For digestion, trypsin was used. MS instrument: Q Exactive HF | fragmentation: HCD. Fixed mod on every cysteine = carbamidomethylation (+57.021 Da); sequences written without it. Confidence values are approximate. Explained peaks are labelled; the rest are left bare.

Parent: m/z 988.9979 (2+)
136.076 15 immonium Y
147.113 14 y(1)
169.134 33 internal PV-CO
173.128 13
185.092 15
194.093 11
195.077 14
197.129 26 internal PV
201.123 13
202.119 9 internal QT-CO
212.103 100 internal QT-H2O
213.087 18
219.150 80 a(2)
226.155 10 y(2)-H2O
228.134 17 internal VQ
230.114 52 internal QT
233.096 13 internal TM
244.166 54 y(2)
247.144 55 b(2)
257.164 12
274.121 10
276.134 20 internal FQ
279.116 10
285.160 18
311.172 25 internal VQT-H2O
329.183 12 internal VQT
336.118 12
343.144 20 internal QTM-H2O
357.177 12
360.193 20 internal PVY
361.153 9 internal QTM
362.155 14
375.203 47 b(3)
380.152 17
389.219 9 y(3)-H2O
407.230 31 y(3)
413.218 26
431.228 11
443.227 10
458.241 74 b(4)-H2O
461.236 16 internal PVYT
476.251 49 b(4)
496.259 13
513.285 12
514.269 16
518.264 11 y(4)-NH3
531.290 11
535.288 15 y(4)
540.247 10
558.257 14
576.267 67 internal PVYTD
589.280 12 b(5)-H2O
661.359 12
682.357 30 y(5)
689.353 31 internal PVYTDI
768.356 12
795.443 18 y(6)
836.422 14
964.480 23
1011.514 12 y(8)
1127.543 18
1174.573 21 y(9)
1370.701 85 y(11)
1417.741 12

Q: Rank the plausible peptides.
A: FVQTMPVYTDIFQYPK
Match confidence: 99%